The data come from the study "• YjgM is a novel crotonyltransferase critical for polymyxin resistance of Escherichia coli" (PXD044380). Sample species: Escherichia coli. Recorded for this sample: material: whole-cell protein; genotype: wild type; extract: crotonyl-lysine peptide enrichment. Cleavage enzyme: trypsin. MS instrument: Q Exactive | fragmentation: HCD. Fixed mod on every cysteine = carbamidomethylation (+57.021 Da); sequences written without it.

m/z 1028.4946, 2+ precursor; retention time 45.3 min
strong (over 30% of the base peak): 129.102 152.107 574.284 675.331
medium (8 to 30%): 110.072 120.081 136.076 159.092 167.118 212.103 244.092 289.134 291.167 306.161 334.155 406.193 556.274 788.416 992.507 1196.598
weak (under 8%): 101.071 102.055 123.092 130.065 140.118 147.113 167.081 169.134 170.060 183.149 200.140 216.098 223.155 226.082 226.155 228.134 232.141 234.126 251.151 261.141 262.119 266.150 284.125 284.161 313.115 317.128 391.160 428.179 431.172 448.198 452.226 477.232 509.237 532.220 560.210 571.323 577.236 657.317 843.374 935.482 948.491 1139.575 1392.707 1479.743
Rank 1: WFNESK[Crotonyl]GFGFITPADGSK, confident, 99%
Intensity explained: 68%
Cleavages seen: 15 of 17
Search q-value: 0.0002
Protein: Cold shock-like protein CspC (cspC, P0A9Y8)
Protein's organism: Escherichia coli
Precursor neutral mass: 2054.975 Da
Residues the ladder does not order: W1-F2, G16-S17
Assignments:
147.113 y1+
291.167 y3+
406.193 y4+
477.232 y5+
574.284 y6+
675.331 y7+
788.416 y8+
935.482 y9+
992.507 y10+
1139.575 y11+
1196.598 y12+
1392.707 y13+
1479.743 y14+
334.155 b2+
448.198 b3+
577.236 b4+
129.102 y1-H2O+
556.274 y6-H2O+
657.317 y7-H2O+
431.172 b3-NH3+
560.210 b4-NH3+
843.374 b6-NH3+
306.161 a2+
216.098 NE-CO internal
226.082 NE-H2O internal
234.126 FN-CO internal
244.092 NE internal
262.119 FN internal
266.150 SK[Crotonyl]-H2O internal
284.125 PAD internal
284.161 SK[Crotonyl] internal
391.160 FNE internal
428.179 PADGS internal
102.055 immonium E
120.081 immonium F
159.092 immonium W